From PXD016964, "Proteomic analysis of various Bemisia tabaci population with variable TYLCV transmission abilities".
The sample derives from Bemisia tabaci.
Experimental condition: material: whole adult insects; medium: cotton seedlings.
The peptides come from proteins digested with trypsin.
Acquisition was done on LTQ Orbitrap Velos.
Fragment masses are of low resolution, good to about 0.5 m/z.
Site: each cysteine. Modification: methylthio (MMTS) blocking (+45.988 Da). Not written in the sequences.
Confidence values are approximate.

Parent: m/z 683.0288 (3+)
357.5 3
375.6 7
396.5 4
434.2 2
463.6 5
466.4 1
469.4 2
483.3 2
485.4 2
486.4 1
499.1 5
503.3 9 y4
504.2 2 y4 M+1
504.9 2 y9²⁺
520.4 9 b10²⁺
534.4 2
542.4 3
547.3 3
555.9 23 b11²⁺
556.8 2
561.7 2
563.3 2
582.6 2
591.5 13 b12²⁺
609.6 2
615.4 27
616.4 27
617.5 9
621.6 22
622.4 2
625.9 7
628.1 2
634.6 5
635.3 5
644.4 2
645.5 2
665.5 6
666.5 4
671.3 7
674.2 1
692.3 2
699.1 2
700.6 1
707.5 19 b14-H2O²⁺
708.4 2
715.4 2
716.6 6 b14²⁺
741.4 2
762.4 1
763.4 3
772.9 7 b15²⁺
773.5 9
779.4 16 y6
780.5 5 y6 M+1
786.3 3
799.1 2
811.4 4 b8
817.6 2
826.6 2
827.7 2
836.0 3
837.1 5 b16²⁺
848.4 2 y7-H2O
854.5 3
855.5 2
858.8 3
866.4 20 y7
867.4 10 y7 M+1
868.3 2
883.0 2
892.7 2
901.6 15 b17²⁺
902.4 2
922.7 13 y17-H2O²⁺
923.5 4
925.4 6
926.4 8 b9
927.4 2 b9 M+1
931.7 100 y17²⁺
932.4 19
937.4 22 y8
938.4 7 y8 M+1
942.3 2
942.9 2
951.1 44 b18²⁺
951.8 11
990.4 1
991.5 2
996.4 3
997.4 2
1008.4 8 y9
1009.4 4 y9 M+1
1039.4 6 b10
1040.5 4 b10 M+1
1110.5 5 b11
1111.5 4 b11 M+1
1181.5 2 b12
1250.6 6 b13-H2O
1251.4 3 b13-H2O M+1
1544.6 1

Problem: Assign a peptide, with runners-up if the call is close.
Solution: NAPLSSIQDLAASYIQEVK
Confidence: confident

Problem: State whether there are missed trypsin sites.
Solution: None.

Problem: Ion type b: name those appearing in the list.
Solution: b8, b9, b10, b11, b12, b14, b15, b16, b17 and b18.

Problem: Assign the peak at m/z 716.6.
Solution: What appears at m/z 716.6 is b14²⁺, namely the first 14 residues (NAPLSSIQDLAASY), charge 2+.